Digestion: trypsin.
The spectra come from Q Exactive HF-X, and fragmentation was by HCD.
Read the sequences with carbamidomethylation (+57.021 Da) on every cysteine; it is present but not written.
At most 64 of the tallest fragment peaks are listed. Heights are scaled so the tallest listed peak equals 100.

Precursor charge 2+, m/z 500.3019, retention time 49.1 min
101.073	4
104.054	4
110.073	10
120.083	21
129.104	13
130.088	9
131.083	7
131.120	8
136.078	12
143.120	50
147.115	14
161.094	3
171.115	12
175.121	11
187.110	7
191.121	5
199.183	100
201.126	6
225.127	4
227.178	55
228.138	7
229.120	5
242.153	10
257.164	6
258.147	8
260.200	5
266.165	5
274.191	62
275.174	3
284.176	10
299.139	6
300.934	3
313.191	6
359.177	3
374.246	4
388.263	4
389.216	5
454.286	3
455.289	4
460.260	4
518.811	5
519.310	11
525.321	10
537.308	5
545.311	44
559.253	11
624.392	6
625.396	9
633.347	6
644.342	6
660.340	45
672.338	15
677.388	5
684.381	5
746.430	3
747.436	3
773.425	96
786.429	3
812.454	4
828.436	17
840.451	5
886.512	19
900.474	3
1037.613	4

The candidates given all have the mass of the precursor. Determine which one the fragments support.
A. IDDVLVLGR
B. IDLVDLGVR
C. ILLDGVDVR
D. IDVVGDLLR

Which one? C, ILLDGVDVR. Matched b and y ions per candidate: 3 for A, 4 for B, 9 for C and 3 for D.

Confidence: 99%
Peak annotations: y1 at 175.121; a2 at 199.183; internal LD-CO at 201.126; b2 at 227.178; internal LD at 229.120; y2-NH3 at 257.164; y2 at 274.191; y3 at 389.216; b4 at 455.289; y5 at 545.311; y6 at 660.340; y7 at 773.425; y8 at 886.512
Probable co-eluting peptide: IQAFPSNIVAGIHK/3 at m/z 498.96, with y1 at 147.115; b2 at 242.153; y2 at 284.176; b3 at 313.191; y4 at 454.286; b4 at 460.260; y5 at 525.321; y6 at 624.392